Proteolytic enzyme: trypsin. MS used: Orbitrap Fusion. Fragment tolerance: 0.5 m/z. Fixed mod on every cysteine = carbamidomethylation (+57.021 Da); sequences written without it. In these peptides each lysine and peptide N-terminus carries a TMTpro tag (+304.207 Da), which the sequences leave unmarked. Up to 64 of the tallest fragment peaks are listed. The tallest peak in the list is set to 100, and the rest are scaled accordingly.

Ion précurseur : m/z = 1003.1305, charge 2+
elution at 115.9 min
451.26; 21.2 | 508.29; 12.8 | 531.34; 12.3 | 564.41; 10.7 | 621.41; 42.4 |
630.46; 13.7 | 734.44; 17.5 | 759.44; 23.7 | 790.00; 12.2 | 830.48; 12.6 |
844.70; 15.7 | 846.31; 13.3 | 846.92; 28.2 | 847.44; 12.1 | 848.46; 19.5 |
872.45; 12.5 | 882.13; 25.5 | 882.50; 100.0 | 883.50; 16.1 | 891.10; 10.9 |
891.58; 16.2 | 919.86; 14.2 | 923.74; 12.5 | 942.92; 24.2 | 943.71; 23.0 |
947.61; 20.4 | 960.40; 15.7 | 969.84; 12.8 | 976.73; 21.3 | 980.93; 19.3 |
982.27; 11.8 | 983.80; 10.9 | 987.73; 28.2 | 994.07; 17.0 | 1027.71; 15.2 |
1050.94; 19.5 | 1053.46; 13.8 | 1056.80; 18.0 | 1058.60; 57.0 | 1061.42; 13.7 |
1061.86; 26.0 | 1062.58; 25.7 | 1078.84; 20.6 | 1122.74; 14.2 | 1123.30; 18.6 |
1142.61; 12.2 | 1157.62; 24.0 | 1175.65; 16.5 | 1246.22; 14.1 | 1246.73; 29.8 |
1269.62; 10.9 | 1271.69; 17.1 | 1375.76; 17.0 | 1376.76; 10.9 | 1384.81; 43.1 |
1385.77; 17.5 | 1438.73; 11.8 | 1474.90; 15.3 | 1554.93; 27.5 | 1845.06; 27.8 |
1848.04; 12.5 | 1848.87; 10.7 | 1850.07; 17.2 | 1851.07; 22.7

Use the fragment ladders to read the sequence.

At charge 2+, a precursor m/z of 1003.1305 gives a neutral mass of 2004.246 Da.

Stepping through the y ions from the C-terminus, beginning from water plus a proton (19.018):
y1 451.26: +432.24 = K(+304.21)
y2 564.41: +113.15 = L/I
y3 621.41: +57.00 = G
y4 734.44: +113.03 = L/I
y5 848.46: +114.02 = N
y6 947.61: +99.15 = V
y7 1062.58: +114.97 = D
y8 1175.65: +113.07 = L/I
y9 1246.73: +71.08 = A
y10 1375.76: +129.03 = E
y11 1474.90: +99.14 = V
Delta mass, final y ion to intact peptide (MH+): 530.35 = a gap that could be E + P, or L/I + L/I, after taking off the terminal +304.21

b series from the N-terminal end, starting value H+ (1.007):
b2 531.34: +530.33 = a gap that could be E + P, or L/I + L/I, after taking off the terminal +304.21
b3 630.46: +99.12 = V
b4 759.44: +128.98 = E
b5 830.48: +71.04 = A
b7 1058.60: +228.12 = a gap that could be D + L/I, or E + V, or M + P, or N + N
b8 1157.62: +99.02 = V
b9 1271.69: +114.07 = N
b10 1384.81: +113.12 = L/I
b12 1554.93: +170.12 = a gap that could be A + V, or G + L/I
MH+ minus water minus the last b ion: 432.31 = K(+304.21)

Result: <530.33>VEALDVNLGLK, incomplete where a mass is shown. Leu and Ile weigh the same, so both are written L.

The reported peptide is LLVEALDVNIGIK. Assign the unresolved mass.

[TMTpro]-LL weighs 530.375, for the gap of 530.33.
Peptide mass: 2004.248 Da (calculated).

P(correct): 99%
Interpreted peaks: 451.26 is y1+, 531.34 is b2+, 564.41 is y2+, 621.41 is y3+, 630.46 is b3+, 734.44 is y4+, 759.44 is b4+, 830.48 is b5+, 848.46 is y5+, 947.61 is y6+, 994.07 is p-H2O++, 1058.60 is b7+, 1062.58 is y7+, 1157.62 is b8+, 1175.65 is y8+, 1246.73 is y9+, 1271.69 is b9+, 1375.76 is y10+, 1376.76 is y10+ iso1, 1384.81 is b10+, 1385.77 is b10+ iso1, 1474.90 is y11+, 1554.93 is b12+